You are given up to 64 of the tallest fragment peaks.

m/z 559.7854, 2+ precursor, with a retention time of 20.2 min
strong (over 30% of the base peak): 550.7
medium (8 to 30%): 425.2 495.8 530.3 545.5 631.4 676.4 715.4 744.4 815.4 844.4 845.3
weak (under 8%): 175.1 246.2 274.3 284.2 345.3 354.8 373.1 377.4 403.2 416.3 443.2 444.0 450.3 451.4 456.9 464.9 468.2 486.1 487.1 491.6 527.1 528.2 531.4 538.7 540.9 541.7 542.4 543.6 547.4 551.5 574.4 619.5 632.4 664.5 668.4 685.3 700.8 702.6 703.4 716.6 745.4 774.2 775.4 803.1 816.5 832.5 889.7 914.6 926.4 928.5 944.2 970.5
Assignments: y1 = 175.1 | y2 = 274.3 | y3 = 345.3 | y4 = 416.3 | b6-H2O = 425.2 | b6 = 443.2 | y10^2 = 495.8 | y5 = 545.5 | p-H2O^2 = 550.7 | b7 = 574.4 | y6 = 676.4 | b8-H2O = 685.3 | b8 = 703.4 | y7 = 775.4 | y8-NH3 = 815.4 | y8-NH3 M+1 = 816.5 | y8 = 832.5 | b10 = 845.3 | b11-H2O = 926.4
ID: GATGGVMEAAVR
P(correct): 99%
Formula: C45H79N15O16S
Theoretical neutral mass: 1117.5550 Da
Explained intensity: 53%
Bonds covered: 9 of 11
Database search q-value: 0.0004
Stretches of unproven order: G1-A2, T3-G4

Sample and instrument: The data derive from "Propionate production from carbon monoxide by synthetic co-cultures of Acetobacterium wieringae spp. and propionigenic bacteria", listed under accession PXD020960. Species in the dataset: Acetobacterium wieringae and Anaerotignum neopropionicum DSM 3847. Experimental condition: strain: Acetobacterium wieringae strain JM + Anaerotignum neopropionicum DSM 3847; material: cell pellet; treatment: carbon monoxide with 20 mM acetate; medium: basal medium with 1 mM formate, 0.1 g/L yeast extract, 20 mM acetate, CO/N2/CO2 (50:30:20) headspace; time: day 15; extract: SDS lysate, in-gel trypsin digest; fraction: gel slice 1. The proteins were cleaved with trypsin. The mass spectrometer used was LTQ Orbitrap, with CID as the fragmentation method. Fragment masses are of low resolution, good to about 0.5 m/z.